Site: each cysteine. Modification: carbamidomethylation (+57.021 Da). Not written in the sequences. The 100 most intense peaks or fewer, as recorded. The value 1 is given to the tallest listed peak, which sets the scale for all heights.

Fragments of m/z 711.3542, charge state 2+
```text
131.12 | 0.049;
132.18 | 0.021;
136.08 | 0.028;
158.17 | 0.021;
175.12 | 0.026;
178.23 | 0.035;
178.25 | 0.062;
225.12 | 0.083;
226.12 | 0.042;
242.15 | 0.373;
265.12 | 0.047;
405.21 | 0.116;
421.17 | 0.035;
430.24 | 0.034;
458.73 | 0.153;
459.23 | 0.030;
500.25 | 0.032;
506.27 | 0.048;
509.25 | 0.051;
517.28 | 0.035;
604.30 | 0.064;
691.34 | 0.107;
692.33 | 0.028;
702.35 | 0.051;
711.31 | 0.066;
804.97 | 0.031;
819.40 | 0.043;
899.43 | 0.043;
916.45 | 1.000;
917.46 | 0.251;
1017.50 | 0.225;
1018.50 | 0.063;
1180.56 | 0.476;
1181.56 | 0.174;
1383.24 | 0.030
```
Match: LQYTPQSSSPASR (99%)
PTMs: none
Chemical formula: C60H96N18O22
Calculated mass: 1420.6947 Da
Explained intensity: 90%
Cleavages seen: 9 of 12
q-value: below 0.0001
Measured neutral mass: 1420.694 Da
Annotation: 175.12 y1, 430.24 y4, 517.28 y5, 604.30 y6, 691.34 y7, 819.40 y8, 916.45 y9, 458.73 y9++, 1017.50 y10, 509.25 y10++, 1180.56 y11, 242.15 b2, 405.21 b3, 506.27 b4, 500.25 y5-NH3, 899.43 y9-NH3, 225.12 b2-NH3, 702.35 precursor-H2O++, 226.12 int. PQ, 265.12 int. YT, 136.08 imm. Y, 459.23 y9++ M+1, 917.46 y9 M+1, 1018.50 y10 M+1, 1181.56 y11 M+1

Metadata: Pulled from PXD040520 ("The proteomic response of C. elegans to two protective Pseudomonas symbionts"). The sample is from Caenorhabditis elegans. Sample conditions: material: whole body; genotype: wild type; treatment: Pseudomonas lurida MYb11; time: 12 h post L4 (young adult); medium: peptone-free medium plates. The digesting enzyme was trypsin. For these measurements the instrument was Orbitrap Fusion Lumos and fragmentation was done by HCD.